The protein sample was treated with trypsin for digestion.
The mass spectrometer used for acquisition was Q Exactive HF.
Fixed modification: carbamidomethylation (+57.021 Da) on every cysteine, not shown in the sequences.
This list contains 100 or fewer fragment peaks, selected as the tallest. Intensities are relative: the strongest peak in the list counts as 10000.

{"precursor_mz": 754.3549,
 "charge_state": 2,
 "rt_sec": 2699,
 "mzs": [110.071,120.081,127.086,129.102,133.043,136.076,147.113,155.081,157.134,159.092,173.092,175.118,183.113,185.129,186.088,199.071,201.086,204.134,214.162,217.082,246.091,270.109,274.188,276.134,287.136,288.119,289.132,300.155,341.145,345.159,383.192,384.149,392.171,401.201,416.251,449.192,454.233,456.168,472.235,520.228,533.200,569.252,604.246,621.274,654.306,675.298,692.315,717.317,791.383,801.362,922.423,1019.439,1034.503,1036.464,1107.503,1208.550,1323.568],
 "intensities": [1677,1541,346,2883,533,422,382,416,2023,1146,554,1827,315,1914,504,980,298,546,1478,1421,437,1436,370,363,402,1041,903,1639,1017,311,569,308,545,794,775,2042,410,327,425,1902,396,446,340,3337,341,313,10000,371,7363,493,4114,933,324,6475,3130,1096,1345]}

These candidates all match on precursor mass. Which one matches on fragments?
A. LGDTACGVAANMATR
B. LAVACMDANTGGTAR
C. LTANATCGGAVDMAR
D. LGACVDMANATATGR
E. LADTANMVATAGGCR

The answer is LADTANMVATAGGCR, option E.

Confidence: high
Ion assignments: y1 at 175.118, y3 at 392.171, y4 at 449.192, y5 at 520.228, y6 at 621.274, y7 at 692.315, y8 at 791.383, y9 at 922.423, y10 at 1036.464, y11 at 1107.503, y12 at 1208.550, y13 at 1323.568, b2 at 185.129, b3 at 300.155, b4 at 401.201, b5 at 472.235, b7 at 717.317, y6-NH3 at 604.246, y10-NH3 at 1019.439, b4-H2O at 383.192, b5-H2O at 454.233, b6-NH3 at 569.252, a2 at 157.134, internal TA-H2O at 155.081, internal TA at 173.092, internal AN at 186.088, internal DT-H2O at 199.071, internal DT at 217.082, internal NM at 246.091, internal ADT-H2O at 270.109, internal TAN at 287.136, internal ADT at 288.119, internal NMV at 345.159, immonium C(cam) at 133.043